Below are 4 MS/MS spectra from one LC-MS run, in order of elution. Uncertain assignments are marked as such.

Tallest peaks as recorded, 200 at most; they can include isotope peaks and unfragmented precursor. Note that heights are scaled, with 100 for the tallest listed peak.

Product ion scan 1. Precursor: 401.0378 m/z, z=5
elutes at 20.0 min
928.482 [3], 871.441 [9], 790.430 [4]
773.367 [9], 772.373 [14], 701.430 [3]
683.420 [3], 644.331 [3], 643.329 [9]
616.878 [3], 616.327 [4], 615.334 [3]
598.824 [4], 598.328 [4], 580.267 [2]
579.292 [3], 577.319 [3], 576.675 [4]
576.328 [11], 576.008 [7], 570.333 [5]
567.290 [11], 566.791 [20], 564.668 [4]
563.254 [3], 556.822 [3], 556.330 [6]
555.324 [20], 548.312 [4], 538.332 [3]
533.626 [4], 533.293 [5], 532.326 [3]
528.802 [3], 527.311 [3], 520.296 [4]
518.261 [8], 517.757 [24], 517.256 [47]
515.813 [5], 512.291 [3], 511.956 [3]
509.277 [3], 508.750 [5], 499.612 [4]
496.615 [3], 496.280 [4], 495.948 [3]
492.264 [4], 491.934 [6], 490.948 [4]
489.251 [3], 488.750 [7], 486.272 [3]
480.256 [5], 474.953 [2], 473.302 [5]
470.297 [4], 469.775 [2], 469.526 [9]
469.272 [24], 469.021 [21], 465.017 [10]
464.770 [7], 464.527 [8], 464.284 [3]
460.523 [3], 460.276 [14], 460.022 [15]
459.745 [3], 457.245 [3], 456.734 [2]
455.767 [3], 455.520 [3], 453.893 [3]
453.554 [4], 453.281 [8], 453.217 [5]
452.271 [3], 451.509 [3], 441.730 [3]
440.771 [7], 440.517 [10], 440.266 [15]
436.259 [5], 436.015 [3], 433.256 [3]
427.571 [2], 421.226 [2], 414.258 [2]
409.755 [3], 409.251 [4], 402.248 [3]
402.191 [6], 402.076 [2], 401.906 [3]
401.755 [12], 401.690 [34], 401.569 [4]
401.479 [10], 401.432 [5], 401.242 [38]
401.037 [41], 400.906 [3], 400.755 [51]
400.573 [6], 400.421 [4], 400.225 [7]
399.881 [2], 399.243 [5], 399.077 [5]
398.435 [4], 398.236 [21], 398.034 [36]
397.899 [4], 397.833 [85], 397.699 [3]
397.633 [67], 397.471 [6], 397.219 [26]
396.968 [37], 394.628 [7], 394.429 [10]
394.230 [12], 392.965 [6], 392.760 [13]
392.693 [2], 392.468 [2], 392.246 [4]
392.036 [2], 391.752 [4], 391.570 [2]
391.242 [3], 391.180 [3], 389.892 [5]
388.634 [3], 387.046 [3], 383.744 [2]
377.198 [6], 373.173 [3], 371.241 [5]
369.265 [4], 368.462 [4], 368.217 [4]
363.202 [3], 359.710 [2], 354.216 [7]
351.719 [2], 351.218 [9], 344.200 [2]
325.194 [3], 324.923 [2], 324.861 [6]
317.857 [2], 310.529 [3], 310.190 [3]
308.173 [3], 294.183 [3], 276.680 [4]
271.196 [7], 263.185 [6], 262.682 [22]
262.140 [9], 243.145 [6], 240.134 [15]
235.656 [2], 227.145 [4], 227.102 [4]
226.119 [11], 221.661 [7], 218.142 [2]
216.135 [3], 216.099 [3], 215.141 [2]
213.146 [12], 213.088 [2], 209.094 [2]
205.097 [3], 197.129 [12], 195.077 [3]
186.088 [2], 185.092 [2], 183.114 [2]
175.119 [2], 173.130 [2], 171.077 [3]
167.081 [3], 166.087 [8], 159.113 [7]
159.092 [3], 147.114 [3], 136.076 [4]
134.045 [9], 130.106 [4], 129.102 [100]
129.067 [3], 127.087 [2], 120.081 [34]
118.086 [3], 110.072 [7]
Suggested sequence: KDERIQASKKLKGPQKF, 60%
Observed mass: 2000.153 Da
Labelled peaks: imm. F at 120.081; y1 at 166.087; a2 at 216.135; b2-H2O at 226.119; b2-NH3 at 227.102; y2 at 294.183; y6-NH3++ at 344.200; b3 at 373.173; b6-NH3++ at 377.198; precursor-NH3^5 at 397.633; precursor-NH3^5 iso1 at 397.833; precursor-NH3^5 iso2 at 398.034; precursor-NH3^5 iso3 at 398.236; precursor^5 at 401.037; precursor^5 iso1 at 401.242; y7++ at 409.251; y7++ iso1 at 409.755; b7++ at 421.226; b11+++ at 433.256; y8++ at 473.302; b14+++ at 527.311; b9++ at 528.802; b8 at 928.482

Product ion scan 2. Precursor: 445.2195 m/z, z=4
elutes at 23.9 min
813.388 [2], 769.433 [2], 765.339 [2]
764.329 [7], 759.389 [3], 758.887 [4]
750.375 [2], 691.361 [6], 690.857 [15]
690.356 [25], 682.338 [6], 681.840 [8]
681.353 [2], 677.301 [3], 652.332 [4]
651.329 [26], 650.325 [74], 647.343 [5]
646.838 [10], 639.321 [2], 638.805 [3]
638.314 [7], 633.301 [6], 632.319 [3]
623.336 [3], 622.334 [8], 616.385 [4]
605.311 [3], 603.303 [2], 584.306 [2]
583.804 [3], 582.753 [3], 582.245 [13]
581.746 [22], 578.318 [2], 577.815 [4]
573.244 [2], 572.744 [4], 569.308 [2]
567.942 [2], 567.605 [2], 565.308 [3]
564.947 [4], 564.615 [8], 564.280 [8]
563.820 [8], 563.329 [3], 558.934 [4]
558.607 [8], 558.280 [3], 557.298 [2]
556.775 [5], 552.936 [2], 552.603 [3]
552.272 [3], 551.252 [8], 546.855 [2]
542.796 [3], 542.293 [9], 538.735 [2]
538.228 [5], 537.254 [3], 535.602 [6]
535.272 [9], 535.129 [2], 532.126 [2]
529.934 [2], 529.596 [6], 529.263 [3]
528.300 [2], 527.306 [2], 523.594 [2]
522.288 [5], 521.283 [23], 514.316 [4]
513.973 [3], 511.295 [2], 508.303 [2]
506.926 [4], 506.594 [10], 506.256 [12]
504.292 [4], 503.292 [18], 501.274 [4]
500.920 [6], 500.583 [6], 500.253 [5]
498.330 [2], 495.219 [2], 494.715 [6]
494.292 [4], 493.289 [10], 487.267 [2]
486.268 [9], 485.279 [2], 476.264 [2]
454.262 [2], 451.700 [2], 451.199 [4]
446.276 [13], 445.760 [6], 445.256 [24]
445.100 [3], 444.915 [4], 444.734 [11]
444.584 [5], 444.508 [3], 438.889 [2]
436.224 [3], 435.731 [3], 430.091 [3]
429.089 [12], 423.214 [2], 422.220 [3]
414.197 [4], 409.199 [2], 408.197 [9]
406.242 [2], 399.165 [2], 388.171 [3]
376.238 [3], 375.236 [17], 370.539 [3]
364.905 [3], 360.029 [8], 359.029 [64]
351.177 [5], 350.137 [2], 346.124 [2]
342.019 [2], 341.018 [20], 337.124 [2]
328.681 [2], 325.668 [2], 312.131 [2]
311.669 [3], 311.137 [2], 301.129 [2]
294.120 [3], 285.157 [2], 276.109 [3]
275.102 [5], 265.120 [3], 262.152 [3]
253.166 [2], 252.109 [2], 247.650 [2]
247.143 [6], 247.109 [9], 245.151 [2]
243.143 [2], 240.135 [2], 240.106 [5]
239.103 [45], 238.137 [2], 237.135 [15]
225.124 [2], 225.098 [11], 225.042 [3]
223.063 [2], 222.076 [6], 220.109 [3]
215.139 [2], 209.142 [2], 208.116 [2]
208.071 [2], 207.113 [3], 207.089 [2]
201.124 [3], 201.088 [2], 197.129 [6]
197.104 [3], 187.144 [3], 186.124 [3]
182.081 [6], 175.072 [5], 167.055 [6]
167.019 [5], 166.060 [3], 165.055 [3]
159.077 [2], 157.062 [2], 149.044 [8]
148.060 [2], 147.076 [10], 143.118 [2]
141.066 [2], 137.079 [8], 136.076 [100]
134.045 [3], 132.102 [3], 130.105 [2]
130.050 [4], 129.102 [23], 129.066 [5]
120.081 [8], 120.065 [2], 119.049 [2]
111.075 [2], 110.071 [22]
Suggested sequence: SSSHSYQRNDLQLRS, 99%
Mods: none | Bonds covered: 12 of 14 | Observed mass: 1776.849 Da | Stretches of unproven order: R8-D10
Labelled peaks: imm. H at 110.071; imm. H iso1 at 111.075; imm. Y at 136.076; imm. Y iso1 at 137.079; a2 at 147.076; b2-H2O at 157.062; b2 at 175.072; y4-H2O++ at 243.143; y2 at 262.152; internal-SSH-H2O at 294.120; internal-SSH at 312.131; y3 at 375.236; y3 iso1 at 376.238; b10+++ at 388.171; b4 at 399.165; y4-H2O at 485.279; y4-NH3 at 486.268; y8++ at 501.274; y4 at 503.292; y4 iso1 at 504.292; y12+++ at 506.256; y12+++ iso1 at 506.594; y12+++ iso2 at 506.926; y13+++ at 535.272; y13+++ iso1 at 535.602; b14+++ at 558.280; y14+++ at 564.280; y14+++ iso1 at 564.615; y14+++ iso2 at 564.947; y9++ at 565.308; b10-H2O++ at 572.744; b10-H2O++ iso1 at 573.244; b10++ at 581.746; b10++ iso1 at 582.245; y5 at 616.385; y10-NH3++ at 638.314; y10++ at 646.838; y10++ iso1 at 647.343; y11-H2O++ at 681.353; y11-NH3++ at 681.840; y11-NH3++ iso1 at 682.338; y11++ at 690.356; y11++ iso1 at 690.857; y11++ iso2 at 691.361; y12-NH3++ at 750.375; y12++ at 758.887; y12++ iso1 at 759.389

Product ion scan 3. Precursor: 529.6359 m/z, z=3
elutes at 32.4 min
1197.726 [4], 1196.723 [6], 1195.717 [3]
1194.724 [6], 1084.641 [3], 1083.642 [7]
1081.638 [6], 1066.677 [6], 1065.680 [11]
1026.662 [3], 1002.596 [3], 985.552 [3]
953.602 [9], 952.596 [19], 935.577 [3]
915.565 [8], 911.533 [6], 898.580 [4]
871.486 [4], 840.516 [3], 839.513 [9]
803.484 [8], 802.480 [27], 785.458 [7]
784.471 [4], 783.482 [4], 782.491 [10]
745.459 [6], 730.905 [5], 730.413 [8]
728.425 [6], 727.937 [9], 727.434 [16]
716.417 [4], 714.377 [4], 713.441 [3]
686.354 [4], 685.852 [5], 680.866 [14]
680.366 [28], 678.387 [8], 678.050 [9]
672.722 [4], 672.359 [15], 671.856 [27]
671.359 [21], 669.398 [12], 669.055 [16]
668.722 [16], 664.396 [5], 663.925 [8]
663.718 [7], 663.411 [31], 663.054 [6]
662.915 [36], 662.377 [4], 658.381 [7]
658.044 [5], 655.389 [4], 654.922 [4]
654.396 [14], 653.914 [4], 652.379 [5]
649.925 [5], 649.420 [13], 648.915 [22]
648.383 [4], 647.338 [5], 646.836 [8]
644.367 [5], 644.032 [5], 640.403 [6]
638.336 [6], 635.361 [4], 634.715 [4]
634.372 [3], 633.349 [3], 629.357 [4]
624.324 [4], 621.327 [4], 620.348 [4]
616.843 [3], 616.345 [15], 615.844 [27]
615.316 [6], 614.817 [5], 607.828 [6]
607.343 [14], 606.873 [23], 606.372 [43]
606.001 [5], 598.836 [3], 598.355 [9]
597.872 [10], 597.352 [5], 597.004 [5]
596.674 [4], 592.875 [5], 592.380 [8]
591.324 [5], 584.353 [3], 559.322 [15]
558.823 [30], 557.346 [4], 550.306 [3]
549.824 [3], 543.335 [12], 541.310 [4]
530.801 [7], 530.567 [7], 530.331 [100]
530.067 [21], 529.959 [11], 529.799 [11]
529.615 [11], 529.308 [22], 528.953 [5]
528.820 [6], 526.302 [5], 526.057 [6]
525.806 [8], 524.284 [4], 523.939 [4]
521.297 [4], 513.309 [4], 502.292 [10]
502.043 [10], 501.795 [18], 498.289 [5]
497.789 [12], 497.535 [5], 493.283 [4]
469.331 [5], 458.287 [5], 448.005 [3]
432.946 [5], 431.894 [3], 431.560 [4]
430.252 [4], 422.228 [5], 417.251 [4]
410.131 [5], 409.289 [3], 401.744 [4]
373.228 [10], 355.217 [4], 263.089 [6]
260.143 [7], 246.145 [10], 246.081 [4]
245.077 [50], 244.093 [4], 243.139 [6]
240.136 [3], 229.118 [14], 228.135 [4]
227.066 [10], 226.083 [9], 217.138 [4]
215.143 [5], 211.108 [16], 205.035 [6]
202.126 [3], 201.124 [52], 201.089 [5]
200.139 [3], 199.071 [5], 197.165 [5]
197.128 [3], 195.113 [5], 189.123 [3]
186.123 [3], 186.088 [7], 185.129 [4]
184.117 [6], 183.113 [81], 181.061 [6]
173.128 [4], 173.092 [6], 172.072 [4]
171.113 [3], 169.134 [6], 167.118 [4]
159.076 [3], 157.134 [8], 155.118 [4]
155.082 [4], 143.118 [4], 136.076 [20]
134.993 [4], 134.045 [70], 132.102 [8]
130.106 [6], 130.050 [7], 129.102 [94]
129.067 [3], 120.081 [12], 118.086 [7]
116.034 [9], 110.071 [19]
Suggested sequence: KMIGIKKVQGGALED, 90%
Mods: none | Bonds covered: 8 of 14 | Observed mass: 1585.886 Da | Stretches of unproven order: K1-M2, K6-Q9, G10-A12
Labelled peaks: y1-H2O at 116.034; y1 at 134.045; internal-GGA at 186.088; y2-H2O at 245.077; y2-H2O iso1 at 246.081; b2 at 260.143; y2 at 263.089; b3-H2O at 355.217; b3 at 373.228; b4 at 430.252; b5 at 543.335; y12-H2O++ at 598.836; b12++ at 606.372; b12++ iso1 at 606.873; b13-H2O++ at 653.914; b6-NH3 at 654.396; b13++ at 662.915; b13++ iso1 at 663.411; b14++ at 727.434; b14++ iso1 at 727.937; b7-NH3 at 782.491; b9 at 1026.662
Further peaks fit a co-eluting peptide: EVENGGSLGSKKGVNL/3 at m/z 529.95, with y1 at 132.102; b2 at 229.118; y2 at 246.145; y5 at 530.331; y7 at 745.459; y8 at 802.480; y9 at 915.565; y10 at 1002.596

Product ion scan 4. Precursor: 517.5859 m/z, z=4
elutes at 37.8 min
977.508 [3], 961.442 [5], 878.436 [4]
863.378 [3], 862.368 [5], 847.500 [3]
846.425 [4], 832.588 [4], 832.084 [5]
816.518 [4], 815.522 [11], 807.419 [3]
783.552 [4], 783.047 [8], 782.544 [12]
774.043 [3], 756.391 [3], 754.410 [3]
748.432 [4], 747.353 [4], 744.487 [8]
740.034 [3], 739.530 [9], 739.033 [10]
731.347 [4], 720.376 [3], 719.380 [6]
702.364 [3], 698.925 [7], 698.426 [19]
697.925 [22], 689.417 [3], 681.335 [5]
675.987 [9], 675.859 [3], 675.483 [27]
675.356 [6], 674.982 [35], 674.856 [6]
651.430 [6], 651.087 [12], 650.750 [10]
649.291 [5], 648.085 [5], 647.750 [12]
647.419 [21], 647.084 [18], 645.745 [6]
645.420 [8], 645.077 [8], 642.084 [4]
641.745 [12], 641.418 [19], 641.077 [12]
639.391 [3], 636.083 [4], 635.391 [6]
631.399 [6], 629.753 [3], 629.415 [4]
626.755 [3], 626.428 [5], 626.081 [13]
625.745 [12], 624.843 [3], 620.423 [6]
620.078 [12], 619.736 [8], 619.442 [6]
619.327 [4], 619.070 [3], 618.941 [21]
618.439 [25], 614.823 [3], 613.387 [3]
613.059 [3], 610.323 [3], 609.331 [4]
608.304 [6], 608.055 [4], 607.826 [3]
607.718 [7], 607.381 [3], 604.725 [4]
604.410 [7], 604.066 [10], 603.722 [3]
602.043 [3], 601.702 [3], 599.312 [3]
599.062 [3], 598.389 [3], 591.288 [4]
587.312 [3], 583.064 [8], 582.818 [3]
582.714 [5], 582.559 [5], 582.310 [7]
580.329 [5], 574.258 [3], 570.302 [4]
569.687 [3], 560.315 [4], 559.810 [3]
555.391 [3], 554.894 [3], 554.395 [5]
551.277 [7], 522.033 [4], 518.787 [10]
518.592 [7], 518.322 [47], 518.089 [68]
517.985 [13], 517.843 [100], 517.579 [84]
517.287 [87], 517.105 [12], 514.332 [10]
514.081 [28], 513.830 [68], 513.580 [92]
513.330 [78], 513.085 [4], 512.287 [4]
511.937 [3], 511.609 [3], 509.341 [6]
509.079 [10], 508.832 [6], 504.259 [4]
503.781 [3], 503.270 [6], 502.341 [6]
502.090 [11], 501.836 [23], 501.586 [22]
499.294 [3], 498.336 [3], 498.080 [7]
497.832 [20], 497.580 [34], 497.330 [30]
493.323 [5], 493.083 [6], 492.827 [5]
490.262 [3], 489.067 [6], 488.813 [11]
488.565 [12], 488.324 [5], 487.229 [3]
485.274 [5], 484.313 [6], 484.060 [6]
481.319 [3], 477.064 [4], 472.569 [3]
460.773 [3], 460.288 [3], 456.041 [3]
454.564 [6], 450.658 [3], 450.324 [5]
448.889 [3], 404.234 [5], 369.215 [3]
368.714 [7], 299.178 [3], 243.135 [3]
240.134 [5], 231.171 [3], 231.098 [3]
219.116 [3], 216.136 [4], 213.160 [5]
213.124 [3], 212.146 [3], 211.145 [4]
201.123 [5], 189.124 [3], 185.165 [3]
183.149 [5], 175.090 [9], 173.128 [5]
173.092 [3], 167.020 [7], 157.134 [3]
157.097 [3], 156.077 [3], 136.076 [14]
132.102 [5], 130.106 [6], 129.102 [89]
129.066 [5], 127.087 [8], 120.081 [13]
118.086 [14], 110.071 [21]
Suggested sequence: KEM[+15.9949]VSKLKKPRRIILLV, 99%
Mods: oxidation on M3 | Bonds covered: 10 of 16 | Observed mass: 2066.314 Da | Stretches of unproven order: K9-L15
Labelled peaks: y1 at 118.086; y2-H2O at 213.160; y2 at 231.171; b2-H2O at 240.134; y11+++ at 450.324; y11+++ iso1 at 450.658; b4-NH3 at 487.229; precursor-CH4SO++++ at 501.586; precursor-CH4SO++++ iso1 at 501.836; precursor-CH4SO++++ iso2 at 502.090; precursor-CH4SO++++ iso3 at 502.341; b4 at 504.259; precursor-H2O++++ at 513.085; precursor-NH3++++ at 513.330; precursor-NH3++++ iso1 at 513.580; precursor-NH3++++ iso2 at 513.830; precursor-NH3++++ iso3 at 514.081; y13+++ at 522.033; y9++ at 554.395; y9++ iso1 at 554.894; y9++ iso2 at 555.391; b5-NH3 at 574.258; b5 at 591.288; y15+++ at 604.066; b15+++ at 613.059; y10++ at 618.439; y10++ iso1 at 618.941; y10++ iso2 at 619.442; y16+++ at 647.084; y16+++ iso1 at 647.419; y16+++ iso2 at 647.750; y16+++ iso3 at 648.085; b16+++ at 650.750; b16+++ iso1 at 651.087; y11++ at 674.982; y11++ iso1 at 675.483; y11++ iso2 at 675.987; b6-NH3 at 702.364; b6 at 719.380; y12++ at 739.033; y12++ iso1 at 739.530; y12++ iso2 at 740.034; y13-NH3++ at 774.043; y13++ at 782.544; y13++ iso1 at 783.047; y13++ iso2 at 783.552; y14++ at 832.084; y14++ iso1 at 832.588

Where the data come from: Species listed for the study: Escherichia coli and Homo sapiens. The sample: strain: A549; material: cells. Protease digestion: not performed. Fragment spectra were generated by HCD and measured on Orbitrap Exploris 480.